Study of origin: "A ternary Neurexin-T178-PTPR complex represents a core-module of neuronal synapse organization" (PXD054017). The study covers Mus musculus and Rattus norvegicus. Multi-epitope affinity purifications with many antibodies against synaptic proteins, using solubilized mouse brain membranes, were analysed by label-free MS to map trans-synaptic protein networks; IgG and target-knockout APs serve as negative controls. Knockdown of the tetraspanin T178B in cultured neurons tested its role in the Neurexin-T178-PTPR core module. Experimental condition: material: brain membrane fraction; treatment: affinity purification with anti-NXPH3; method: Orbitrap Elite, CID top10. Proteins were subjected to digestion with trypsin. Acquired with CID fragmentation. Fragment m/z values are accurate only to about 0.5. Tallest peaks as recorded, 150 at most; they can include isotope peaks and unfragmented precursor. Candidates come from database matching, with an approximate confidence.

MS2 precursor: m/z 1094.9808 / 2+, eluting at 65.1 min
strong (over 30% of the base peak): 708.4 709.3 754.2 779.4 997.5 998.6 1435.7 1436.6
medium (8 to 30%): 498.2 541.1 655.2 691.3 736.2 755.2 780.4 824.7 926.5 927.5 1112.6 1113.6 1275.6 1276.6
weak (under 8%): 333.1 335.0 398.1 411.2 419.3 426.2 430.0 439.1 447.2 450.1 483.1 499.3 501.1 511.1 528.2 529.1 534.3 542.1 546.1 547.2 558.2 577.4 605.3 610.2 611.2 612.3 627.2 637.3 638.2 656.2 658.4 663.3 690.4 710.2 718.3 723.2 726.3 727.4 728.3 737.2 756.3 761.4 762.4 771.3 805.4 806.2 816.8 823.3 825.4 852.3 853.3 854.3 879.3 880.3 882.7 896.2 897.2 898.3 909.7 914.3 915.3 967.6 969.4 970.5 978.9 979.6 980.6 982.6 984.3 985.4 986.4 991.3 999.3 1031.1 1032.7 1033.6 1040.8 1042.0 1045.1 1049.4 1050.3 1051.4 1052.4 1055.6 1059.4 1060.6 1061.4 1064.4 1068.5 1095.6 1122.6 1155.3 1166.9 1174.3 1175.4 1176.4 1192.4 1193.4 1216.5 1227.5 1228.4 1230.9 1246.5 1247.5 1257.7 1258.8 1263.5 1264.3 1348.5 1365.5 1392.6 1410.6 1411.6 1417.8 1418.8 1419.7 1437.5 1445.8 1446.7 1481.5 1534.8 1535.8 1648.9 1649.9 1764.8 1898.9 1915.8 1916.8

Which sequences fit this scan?
(-17.03)-QPGC(+57.02)DNVC(+57.02)YDAFAPLSHVR - almost certain

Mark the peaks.
411.2 is y3 | 498.2 is y4 | 708.4 is y6 | 779.4 is y7 | 926.5 is y8 | 997.5 is y9 | 1112.6 is y10 | 1275.6 is y11 | 1435.7 is y12 | 1534.8 is y13 | 1648.9 is y14 | 824.7 is y14++ | 426.2 is b4 | 541.1 is b5 | 655.2 is b6 | 754.2 is b7 | 914.3 is b8 | 1192.4 is b10 | 1263.5 is b11 | 690.4 is y6-H2O | 691.3 is y6-NH3 | 761.4 is y7-H2O | 1417.8 is y12-H2O | 736.2 is b7-H2O | 896.2 is b8-H2O | 897.2 is b8-NH3 | 1174.3 is b10-H2O | 1246.5 is b11-NH3 | 398.1 is a4 | 627.2 is a6 | 726.3 is a7 | 1049.4 is a9 | 542.1 is b5 isotope | 656.2 is b6 isotope | 709.3 is y6 isotope | 755.2 is b7 isotope | 780.4 is y7 isotope | 898.3 is b8-NH3 isotope | 915.3 is b8 isotope | 927.5 is y8 isotope | 998.6 is y9 isotope | 1113.6 is y10 isotope | 1193.4 is b10 isotope | 1247.5 is b11-NH3 isotope | 1264.3 is b11 isotope | 1436.6 is y12 isotope | 1649.9 is y14 isotope

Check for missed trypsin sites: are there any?
None present.

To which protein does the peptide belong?
Gap junction gamma-2 protein (Gjc2, Q8BQU6, Mus musculus), residues 60 to 78; the same sequence is also encoded elsewhere (other genes: 3).